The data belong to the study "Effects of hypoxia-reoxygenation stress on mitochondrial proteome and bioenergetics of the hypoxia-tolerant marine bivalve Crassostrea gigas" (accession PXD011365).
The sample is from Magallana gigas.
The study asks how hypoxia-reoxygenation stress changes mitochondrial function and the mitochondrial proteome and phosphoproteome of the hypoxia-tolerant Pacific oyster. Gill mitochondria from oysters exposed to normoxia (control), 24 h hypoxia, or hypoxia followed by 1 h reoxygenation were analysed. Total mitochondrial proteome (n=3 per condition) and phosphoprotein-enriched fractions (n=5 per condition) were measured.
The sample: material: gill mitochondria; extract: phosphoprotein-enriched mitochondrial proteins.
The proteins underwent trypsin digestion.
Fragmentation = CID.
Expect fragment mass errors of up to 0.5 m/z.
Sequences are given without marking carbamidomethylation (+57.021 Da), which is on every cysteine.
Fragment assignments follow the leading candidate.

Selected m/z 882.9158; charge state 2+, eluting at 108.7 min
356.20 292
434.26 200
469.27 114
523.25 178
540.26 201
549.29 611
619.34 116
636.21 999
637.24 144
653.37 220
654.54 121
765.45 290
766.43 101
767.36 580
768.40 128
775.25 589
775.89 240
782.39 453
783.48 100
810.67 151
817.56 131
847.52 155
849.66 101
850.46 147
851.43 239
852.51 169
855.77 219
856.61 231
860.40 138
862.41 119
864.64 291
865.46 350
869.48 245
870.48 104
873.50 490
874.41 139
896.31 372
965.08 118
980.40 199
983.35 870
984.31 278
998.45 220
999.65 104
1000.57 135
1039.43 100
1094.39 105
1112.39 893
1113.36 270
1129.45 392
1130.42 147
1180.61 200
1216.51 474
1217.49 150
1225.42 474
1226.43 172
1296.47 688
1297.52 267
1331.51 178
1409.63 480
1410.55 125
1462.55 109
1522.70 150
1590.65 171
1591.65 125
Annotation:
y3: 434.26
y4: 549.29
y5: 636.21
y6: 767.36
y7: 896.31
y8: 983.35
y9: 1112.39
y10: 1225.42
y11: 1296.47
y12: 1409.63
y13: 1522.70
b3: 356.20
b4: 469.27
b5: 540.26
b6: 653.37
b7: 782.39
b8: 869.48
b9: 998.45
b10: 1129.45
b11: 1216.51
b12: 1331.51
b13: 1462.55
b14: 1590.65
y9-H2O: 1094.39
b5-NH3: 523.25
b7-NH3: 765.45
b8-H2O: 851.43
b9-H2O: 980.40
parent-H2O^2: 873.50
y5 13C: 637.24
b6 13C: 654.54
b7-NH3 13C: 766.43
y6 13C: 768.40
b7 13C: 783.48
b8-H2O 13C: 852.51
b8 13C: 870.48
y8 13C: 984.31
b9 13C: 999.65
y9 13C: 1113.36
b10 13C: 1130.42
b11 13C: 1217.49
y10 13C: 1226.43
y11 13C: 1297.52
y12 13C: 1410.55
b14 13C: 1591.65
Best match: NQIIALESEMSDMQR
Chance of being right: 0.99
Modified residues: none
Chemical formula: C71H121N21O27S2
Calculated monoisotopic mass: 1763.8182 Da
Precursor mass error: -0.7 ppm
Explained intensity: 78%
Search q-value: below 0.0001
Order taken from the database: N1-Q2